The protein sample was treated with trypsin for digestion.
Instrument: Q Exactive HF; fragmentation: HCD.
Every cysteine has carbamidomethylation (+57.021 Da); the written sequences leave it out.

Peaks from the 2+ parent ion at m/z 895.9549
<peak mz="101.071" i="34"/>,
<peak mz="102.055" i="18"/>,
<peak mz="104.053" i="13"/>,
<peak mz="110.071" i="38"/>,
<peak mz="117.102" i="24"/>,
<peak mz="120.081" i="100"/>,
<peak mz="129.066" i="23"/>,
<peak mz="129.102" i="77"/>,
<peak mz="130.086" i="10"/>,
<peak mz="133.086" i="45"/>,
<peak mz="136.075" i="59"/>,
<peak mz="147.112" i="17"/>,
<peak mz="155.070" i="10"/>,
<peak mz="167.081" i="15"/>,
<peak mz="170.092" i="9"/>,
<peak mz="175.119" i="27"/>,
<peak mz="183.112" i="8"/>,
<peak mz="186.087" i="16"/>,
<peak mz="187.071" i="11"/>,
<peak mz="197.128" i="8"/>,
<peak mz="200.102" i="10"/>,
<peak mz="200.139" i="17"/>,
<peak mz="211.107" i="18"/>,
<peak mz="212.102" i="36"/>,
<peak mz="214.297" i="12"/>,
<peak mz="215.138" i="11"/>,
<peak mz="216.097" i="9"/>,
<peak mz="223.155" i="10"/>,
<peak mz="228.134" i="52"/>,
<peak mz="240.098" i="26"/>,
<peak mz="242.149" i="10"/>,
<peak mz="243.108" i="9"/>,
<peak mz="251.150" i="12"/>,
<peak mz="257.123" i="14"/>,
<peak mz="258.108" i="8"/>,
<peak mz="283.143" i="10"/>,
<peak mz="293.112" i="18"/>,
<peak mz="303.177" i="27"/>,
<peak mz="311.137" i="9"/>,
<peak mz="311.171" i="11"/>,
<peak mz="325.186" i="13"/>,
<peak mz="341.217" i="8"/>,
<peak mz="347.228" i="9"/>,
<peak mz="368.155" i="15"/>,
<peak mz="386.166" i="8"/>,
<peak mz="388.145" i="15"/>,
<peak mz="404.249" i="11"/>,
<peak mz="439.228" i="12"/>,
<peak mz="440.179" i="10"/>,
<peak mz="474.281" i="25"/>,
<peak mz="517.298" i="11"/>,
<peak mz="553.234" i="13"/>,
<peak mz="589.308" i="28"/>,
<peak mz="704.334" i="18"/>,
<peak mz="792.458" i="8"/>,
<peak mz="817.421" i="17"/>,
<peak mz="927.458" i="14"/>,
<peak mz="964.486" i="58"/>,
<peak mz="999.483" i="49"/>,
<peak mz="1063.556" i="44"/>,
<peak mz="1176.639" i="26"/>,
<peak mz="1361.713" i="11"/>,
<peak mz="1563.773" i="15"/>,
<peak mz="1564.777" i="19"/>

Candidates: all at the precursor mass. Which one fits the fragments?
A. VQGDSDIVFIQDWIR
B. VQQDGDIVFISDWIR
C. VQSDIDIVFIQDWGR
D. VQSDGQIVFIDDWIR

The answer is D.

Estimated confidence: 0.99
What each peak is:
  101.071 Q immonium
  120.081 F immonium
  175.119 y(1)
  200.139 a(2)
  211.107 b(2)-17
  228.134 b(2)
  341.217 internal QIV
  388.145 internal QSDG
  474.281 y(3)
  589.308 y(4)
  704.334 y(5)
  817.421 y(6)
  964.486 y(7)
  1063.556 y(8)
  1176.639 y(9)
  1361.713 y(11)
  1563.773 y(13)
  1564.777 y(13) isotope